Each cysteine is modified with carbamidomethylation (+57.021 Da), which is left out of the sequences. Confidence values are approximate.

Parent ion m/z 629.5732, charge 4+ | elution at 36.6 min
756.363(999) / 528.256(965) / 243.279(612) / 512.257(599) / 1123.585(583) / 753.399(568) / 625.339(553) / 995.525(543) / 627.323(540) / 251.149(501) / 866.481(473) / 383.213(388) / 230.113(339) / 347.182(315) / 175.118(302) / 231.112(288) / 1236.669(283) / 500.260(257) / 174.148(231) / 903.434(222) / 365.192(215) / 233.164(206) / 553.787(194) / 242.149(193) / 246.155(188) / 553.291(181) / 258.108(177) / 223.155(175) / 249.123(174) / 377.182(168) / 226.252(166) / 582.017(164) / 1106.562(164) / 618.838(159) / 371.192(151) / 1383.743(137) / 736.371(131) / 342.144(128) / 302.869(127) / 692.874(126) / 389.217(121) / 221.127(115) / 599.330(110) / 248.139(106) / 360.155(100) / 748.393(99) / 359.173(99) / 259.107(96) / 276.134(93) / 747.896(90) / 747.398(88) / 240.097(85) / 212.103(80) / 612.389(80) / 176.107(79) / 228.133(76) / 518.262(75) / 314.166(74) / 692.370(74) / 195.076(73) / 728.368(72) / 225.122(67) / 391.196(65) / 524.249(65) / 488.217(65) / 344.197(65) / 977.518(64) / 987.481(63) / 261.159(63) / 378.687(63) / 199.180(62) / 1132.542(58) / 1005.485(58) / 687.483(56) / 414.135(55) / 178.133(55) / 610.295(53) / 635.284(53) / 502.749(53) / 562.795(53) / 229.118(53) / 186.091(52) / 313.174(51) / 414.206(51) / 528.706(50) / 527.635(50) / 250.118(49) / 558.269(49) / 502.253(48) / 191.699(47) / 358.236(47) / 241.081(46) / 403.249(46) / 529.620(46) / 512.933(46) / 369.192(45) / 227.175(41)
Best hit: HLNYVEFTQFLQELQLEHAR (99%)
Modified residues: none
Formula: C115H171N31O33
Calculated monoisotopic mass: 2514.2656 Da
Backbone bonds with an ion: 18 of 19
Source protein: Electrogenic aspartate/glutamate antiporter SLC25A12, mitochondrial (Slc25a12, Q8BH59)
Residues: 144-163
Measured neutral mass: 2514.264 Da
Residues whose order the peaks leave open: H1-L2
Ions assigned: {"y1": 175.12, "internal TQ-H2O": 212.10, "internal FT-CO": 221.13, "a2": 223.16, "internal LN": 228.13, "internal VE": 229.12, "internal TQ": 230.11, "internal FT-H2O": 231.11, "internal FL-CO": 233.16, "internal QE-H2O": 240.10, "internal LQ": 242.15, "y2": 246.16, "internal QF-CO": 248.14, "internal FT": 249.12, "b2": 251.15, "internal QE": 258.11, "internal FL": 261.16, "internal QF": 276.13, "y5++": 313.17, "b5++": 314.17, "b3-H2O": 347.18, "b3": 365.19, "internal LQE": 371.19, "internal NYV": 377.18, "b6++": 378.69, "y3": 383.21, "internal QFL": 389.22, "internal LNY": 391.20, "a4": 500.26, "b8++": 502.75, "y4": 512.26, "internal FLQE": 518.26, "internal FTQF": 524.25, "b4": 528.26, "y9-H2O++": 553.29, "y9-NH3++": 553.79, "a5": 599.33, "b5-NH3": 610.30, "y10++": 618.84, "y5": 625.34, "b5": 627.32, "y11++": 692.37, "a6": 728.37, "y6-NH3": 736.37, "y12-H2O++": 747.40, "y12-H2O++ iso1": 747.90, "y12-H2O++ iso2": 748.39, "y6": 753.40, "b6": 756.36, "y7": 866.48, "b7": 903.43, "y8-H2O": 977.52, "y8": 995.53, "y9-NH3": 1106.56, "y9": 1123.59, "b9": 1132.54, "y10": 1236.67, "y11": 1383.74}

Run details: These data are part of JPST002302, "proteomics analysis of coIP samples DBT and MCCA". The analysed material came from Mus musculus. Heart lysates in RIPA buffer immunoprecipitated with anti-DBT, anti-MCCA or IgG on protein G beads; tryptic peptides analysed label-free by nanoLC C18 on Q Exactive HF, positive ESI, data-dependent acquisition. Experimental condition: treatment: anti-DBT antibody pull-down. Proteins were cut into peptides with trypsin. Precursors were fragmented using HCD.